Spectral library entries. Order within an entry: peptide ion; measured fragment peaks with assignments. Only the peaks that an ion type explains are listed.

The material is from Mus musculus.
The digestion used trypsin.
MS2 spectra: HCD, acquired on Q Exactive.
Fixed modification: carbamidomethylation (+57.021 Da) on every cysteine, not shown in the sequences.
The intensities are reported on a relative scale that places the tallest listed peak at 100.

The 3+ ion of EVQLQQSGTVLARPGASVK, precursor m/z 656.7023
147.112 46 y1
200.139 14 int. VQ-28
201.123 58 a2
211.107 34 b2-18
214.155 16 int. QL-28
228.134 21 int. VQ
229.118 14 b2
242.149 31 int. QL
257.124 14 int. QQ
333.212 9 y3
339.166 100 b3-18
357.177 37 b3
370.207 9 int. QLQ
449.777 9 y9^2
499.311 14 y10^2
558.324 23 y6
578.345 21 y12^2
621.863 39 y13^2
676.879 10 y14-18^2
677.377 29 y14-17^2
677.880 35 y14-17^2 13C
685.891 39 y14^2
740.914 29 y15-18^2
741.411 70 y15-17^2
749.920 32 y15^2
785.462 31 y8
806.460 19 y16^2
898.546 47 y9
997.611 27 y10
1155.687 30 y12
1242.720 41 y13
1370.771 14 y14
ID confidence: almost certain

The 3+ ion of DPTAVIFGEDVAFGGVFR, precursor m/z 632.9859
158.092 4 y1-17
159.076 3 int. GE-28
171.112 3 int. AV
175.118 17 y1
177.102 3 int. FG-28
181.096 3 int. PT-18
185.091 3 a2
187.070 11 int. GE
187.107 9 int. DV-28
191.117 11 int. AF-28
199.107 2 int. PT
205.096 7 int. FG
214.118 4 int. GGV
215.101 3 int. DV
219.112 3 int. AF
245.076 4 int. ED
252.133 4 int. PTA-18
262.117 4 int. FGG
270.144 5 int. PTA
272.160 3 int. TAV
296.123 10 b3-18
302.097 10 int. GED
305.160 18 y2-17
314.133 6 b3
322.186 7 y2
333.154 3 int. AFGG
334.138 3 int. FGE
341.686 5 y6^2
361.186 4 int. FGGV
367.160 20 b4-18
369.212 11 int. PTAV
385.170 24 b4
404.227 4 y3-17
421.254 4 y3
449.165 19 int. FGED
456.243 8 a5
466.228 5 b5-18
478.276 23 y4
482.295 6 int. PTAVI
484.239 61 b5
518.269 4 y5-17
535.297 100 y5
569.327 3 a6
579.312 3 b6-18
597.322 41 b6
665.336 4 y6-17
682.364 86 y6
744.389 20 b7
753.401 81 y7
801.411 8 b8
852.470 7 y8
930.453 7 b9
967.496 6 y9
1045.480 14 b10
1144.551 3 b11
1153.560 3 y11
ID confidence: almost certain

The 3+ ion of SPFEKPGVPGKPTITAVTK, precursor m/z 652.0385
147.112 22 y1
157.097 42 a2
185.091 30 b2
201.122 59 y4-17^2
230.150 11 y2-18
248.160 23 y2
254.149 19 int. PGV
283.176 81 int. KPG
332.160 21 b3
374.170 11 int. PFE
382.244 21 int. KPGV
415.752 14 y8^2
461.201 35 b4
484.276 13 int. PTITA
536.318 12 int. PGVPGK
556.837 17 y11^2
583.343 18 int. PTITAV
632.397 13 y6
683.409 17 y14^2
733.444 19 y7
830.496 100 y8
842.438 44 b8
1112.665 32 y11
1365.809 10 y14
ID confidence: almost certain

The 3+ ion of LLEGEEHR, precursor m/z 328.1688
84.045 9 Imm-E-18
86.097 100 Imm-L/I
102.055 16 Imm-E
110.071 7 Imm-H
112.087 3 Imm-R-17
156.592 3 y2^2
158.092 2 y1-17
159.076 2 int. EG-28
169.060 3 int. EG-18
175.118 20 y1
187.071 3 int. EG
199.180 12 a2
212.108 4 y3-18^2
215.138 9 int. LE-28
243.134 3 int. LE
276.629 2 y4-18^2
294.168 2 y2-18
312.177 13 y2
314.145 6 y5^2
369.661 12 y6-18^2
423.208 2 y3-18
441.220 6 y3
570.260 2 y4
627.283 18 y5
738.314 2 y6-18
756.324 8 y6
ID confidence: almost certain